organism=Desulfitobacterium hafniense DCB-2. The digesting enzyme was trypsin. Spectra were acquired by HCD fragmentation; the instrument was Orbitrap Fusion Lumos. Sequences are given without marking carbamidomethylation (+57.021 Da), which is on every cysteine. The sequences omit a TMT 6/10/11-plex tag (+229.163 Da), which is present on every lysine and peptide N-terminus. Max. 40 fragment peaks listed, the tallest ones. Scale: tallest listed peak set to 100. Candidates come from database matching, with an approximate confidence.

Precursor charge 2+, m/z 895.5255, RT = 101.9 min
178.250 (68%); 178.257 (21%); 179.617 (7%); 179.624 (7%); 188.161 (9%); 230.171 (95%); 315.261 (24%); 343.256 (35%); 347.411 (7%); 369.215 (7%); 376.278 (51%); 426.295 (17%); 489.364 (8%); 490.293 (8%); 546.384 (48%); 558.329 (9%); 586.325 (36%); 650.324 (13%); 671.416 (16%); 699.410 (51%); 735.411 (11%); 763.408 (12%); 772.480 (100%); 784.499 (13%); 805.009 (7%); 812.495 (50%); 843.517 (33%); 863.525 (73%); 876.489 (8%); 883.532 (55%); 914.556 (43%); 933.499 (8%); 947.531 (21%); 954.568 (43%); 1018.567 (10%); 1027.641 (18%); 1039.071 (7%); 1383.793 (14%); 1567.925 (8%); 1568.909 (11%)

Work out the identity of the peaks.
230.171  cleaved tag
315.261  a1
343.256  b1
376.278  y1
426.295  b2-CH4SO
489.364  y2
490.293  b2
546.384  y3
586.325  b3-CH4SO
650.324  b3
699.410  b4-CH4SO
735.411  a4
763.408  b4
772.480  y5
812.495  b5-CH4SO
843.517  y6
863.525  p-CH4SO 2+
876.489  b5
883.532  b6-CH4SO
914.556  y7
947.531  b6
954.568  b7-CH4SO
1018.567  b7
1027.641  y8
1383.793  y11-CH4SO

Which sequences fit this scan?
LM(+15.99)CLIAAPEGIK - 99%

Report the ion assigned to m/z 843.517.
The signal at m/z 843.517 is annotated y6: the last 6 residues (APEGIK), charge 1+.

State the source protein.
Uracil phosphoribosyltransferase (upp, B8FZ68), residues 157 to 168.

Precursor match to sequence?
The m/z calculates to 895.5196, so the error is +6.5 ppm.